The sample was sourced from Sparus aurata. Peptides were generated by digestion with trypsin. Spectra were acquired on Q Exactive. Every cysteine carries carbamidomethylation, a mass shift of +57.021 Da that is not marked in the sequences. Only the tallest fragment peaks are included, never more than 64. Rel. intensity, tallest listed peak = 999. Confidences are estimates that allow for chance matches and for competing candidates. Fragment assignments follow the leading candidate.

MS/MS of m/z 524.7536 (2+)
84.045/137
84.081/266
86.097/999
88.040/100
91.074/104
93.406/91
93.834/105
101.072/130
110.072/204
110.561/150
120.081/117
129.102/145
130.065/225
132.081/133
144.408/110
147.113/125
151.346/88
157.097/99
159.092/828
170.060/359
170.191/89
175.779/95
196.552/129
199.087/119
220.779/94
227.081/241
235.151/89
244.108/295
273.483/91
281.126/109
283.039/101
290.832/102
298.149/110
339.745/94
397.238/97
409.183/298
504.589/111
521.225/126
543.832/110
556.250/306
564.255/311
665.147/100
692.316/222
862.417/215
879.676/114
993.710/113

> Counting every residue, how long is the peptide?
Length: 8 residues.

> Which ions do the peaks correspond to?
84.045 (Q-NH3 immonium), 86.097 (L/I immonium), 101.072 (Q immonium), 159.092 (W immonium), 244.108 (b2), 564.255 (y4), 692.316 (y5), 862.417 (y7)

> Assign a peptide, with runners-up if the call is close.
WGLQTCQR
Estimated probability: 0.99

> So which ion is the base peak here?
The annotation at m/z 86.097 is L/I immonium, which stands for the immonium ion of leucine or isoleucine.

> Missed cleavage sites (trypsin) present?
No missed sites.

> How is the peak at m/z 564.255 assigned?
m/z 564.255 corresponds to y4, i.e. the last 4 residues (TCQR), charge 1+.

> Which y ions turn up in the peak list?
y4, y5 and y7.